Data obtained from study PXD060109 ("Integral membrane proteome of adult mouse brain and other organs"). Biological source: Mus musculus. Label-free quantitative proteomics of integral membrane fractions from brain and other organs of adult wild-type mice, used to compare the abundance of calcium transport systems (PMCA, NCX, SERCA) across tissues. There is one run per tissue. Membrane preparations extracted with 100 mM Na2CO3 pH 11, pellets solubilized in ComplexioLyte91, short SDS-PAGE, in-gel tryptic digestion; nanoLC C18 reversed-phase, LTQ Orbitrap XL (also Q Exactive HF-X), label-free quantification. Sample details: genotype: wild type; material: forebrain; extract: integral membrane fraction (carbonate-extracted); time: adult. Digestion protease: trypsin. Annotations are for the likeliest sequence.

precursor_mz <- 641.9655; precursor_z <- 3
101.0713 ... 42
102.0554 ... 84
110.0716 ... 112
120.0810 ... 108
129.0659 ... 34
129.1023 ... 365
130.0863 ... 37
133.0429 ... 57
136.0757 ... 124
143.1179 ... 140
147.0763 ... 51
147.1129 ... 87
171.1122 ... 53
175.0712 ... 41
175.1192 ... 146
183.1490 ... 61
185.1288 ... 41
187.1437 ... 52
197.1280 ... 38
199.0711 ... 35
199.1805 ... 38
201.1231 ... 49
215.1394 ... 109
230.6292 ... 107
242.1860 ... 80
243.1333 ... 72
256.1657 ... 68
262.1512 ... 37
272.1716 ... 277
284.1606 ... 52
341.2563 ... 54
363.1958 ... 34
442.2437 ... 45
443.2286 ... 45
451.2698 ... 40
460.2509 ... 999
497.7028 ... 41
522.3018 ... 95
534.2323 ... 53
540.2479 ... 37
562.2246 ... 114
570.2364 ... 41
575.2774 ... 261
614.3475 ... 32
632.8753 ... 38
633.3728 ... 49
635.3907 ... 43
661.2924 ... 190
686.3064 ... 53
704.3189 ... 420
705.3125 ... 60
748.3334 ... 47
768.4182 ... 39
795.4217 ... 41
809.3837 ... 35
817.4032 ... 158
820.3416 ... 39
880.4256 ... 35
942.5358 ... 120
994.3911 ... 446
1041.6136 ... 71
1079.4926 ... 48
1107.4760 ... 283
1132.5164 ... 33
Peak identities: y1 +R = 175.1192; y2 +S = 262.1512; y3 +T = 363.1958; y4 +P = 460.2509; y4 2+ = 230.6292; y5 +D = 575.2774; y6 +E = 704.3189; y7 +L = 817.4032; b2 +SS = 175.0712; b5 +SYH = 562.2246; b6 +V = 661.2924; b9 +SMD = 994.3911; b9 2+ = 497.7028; b10 +L = 1107.4760; y4-H2O = 442.2437; y4-NH3 = 443.2286; y6-H2O = 686.3064; a2 = 147.0763; a5 = 534.2323; int. LE-CO = 215.1394; int. LE = 243.1333; E immonium = 102.0554; H immonium = 110.0716; Y immonium = 136.0757
Sequences that fit:
#1 SSSYHVSMDLLEDPTSR | 99%
PTMs: none
Elemental formula: C80H126N22O31S
Monoisotopic mass: 1922.8680 Da
Mass error: +3.5 ppm
Protein match: Sodium channel protein type 2 subunit alpha (Scn2a, B1AWN6)
Protein positions: 686-702
Organism: Mus musculus
Precursor neutral mass: 1922.875 Da